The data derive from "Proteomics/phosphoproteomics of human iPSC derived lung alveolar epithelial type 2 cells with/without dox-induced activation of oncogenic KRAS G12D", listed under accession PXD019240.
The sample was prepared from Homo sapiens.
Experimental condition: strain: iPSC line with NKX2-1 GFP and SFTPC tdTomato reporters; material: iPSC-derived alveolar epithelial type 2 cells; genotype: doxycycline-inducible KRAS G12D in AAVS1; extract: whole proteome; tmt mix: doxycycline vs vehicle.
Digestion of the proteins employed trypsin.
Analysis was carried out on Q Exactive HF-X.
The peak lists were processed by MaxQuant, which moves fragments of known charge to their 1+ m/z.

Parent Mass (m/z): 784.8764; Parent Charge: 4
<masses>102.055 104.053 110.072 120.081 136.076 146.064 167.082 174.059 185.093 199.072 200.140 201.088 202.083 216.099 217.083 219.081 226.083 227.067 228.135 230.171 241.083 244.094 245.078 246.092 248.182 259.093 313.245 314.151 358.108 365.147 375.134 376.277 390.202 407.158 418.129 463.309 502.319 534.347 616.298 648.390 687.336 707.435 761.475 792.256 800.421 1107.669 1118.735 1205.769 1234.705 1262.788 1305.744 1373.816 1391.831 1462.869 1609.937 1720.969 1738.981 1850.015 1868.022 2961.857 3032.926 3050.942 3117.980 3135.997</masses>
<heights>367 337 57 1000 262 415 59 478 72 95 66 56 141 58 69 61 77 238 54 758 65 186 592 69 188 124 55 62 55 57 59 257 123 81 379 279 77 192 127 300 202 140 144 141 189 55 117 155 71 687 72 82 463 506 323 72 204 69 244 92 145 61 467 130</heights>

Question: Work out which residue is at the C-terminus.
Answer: K, that is, lysine.

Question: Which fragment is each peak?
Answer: 376.277: y1+ +K[+229.1629], 463.309: y2+ +S, 534.347: y3+ +A, 648.390: y4+ +N, 761.475: y5+ +I, 1118.735: y6+ +K[+229.1629], 1205.769: y7+ +S, 1262.788: y8+ +G, 1391.831: y9+ +E, 1462.869: y10+ +A, 1609.937: y11+ +F, 1738.981: y12+ +E, 1868.022: y13+ +E, 174.059: b1+ +[+42.0106]-M, 418.129: b3+ +ED, 792.256: b6+ +MNE, 1373.816: y9-H2O+, 1720.969: y12-H2O+, 1850.015: y13-H2O+, 146.064: a1+, 200.140: internal-NI-CO, 201.088: internal-AE, 202.083: internal-SN, 216.099: internal-NE-CO, 217.083: internal-ED-CO, 226.083: internal-NE-H2O, 227.067: internal-ED-H2O, 228.135: internal-NI, 241.083: internal-EE-H2O, 244.094: internal-NE, 245.078: internal-ED, 246.092: internal-MN, 259.093: internal-EE, 365.147: internal-YSN, 375.134: internal-MNE, 407.158: internal-NEY, 502.319: internal-GSK[+229.1629], 102.055: imm. E, 104.053: imm. M, 120.081: imm. F, 136.076: imm. Y, 230.171: tag ion

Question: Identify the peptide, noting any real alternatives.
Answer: [+42.0106]-MEDMNEYSNIEEFAEGSK[+229.1629]INASK[+229.1629], probability 99%

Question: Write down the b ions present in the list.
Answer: b1, b3 and b6.

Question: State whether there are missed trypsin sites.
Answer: 1 found, after K18.

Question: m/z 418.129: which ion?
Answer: For m/z 418.129, the assignment is b3+: the first 3 residues (MED), charge 1+.

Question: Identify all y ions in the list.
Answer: y1, y2, y3, y4, y5, y6, y7, y8, y9, y10, y11, y12 and y13.